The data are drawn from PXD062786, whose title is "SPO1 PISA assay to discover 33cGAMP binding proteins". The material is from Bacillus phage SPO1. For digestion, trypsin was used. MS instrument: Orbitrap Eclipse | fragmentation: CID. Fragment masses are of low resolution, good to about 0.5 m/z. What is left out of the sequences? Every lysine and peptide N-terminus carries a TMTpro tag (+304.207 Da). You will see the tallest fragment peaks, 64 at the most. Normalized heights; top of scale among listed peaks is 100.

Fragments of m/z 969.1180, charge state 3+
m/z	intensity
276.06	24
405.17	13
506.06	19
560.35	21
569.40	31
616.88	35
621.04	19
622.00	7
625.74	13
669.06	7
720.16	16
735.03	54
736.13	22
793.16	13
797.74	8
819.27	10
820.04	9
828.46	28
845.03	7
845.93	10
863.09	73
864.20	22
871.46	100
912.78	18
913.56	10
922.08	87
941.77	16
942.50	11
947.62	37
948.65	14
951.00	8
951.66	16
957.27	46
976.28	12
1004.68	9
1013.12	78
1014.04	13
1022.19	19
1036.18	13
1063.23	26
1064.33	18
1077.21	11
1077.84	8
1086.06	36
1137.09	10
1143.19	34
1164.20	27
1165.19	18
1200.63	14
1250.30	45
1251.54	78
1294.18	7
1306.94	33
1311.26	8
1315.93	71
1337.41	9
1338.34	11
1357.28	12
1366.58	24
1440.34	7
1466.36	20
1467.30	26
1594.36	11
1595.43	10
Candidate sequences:
* M[Oxidation]NNLENTLSEQM[Oxidation]TSLQNDTETR (secure, 99%)
Modified residues: oxidation on M1 and oxidation on M12; Intensity explained: 68%; Backbone bonds with an ion: 16 of 21; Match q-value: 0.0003; Protein: Gp18.3 (18.3, B6V2Q9); Protein's organism: Bacillus phage; Neutral mass: 2904.332 Da
Peak identities: 276.06: y2, 405.17: y3, 506.06: y4, 621.04: y5, 735.03: y6, 863.09: y7, 976.28: y8, 1063.23: y9, 1164.20: y10, 1311.26: y11, 720.16: y12++, 828.46: y14++, 793.16: b4, 1036.18: b6, 1137.09: b7, 1250.30: b8, 625.74: b8++, 1337.41: b9, 669.06: b9++, 1466.36: b10, 1594.36: b11, 797.74: b11++, 871.46: b12++, 1022.19: b15++, 1086.06: b16++, 1143.19: b17++, 1200.63: b18++, 1251.54: b19++, 1315.93: b20++, 845.03: y7-H2O, 1294.18: y11-NH3, 819.27: y14-H2O++, 912.78: b13-H2O++, 922.08: b5 or b13++, 622.00: y5 M+1, 736.13: y6 M+1, 864.20: y7 M+1, 1064.33: y9 M+1, 1165.19: y10 M+1, 1595.43: b11 M+1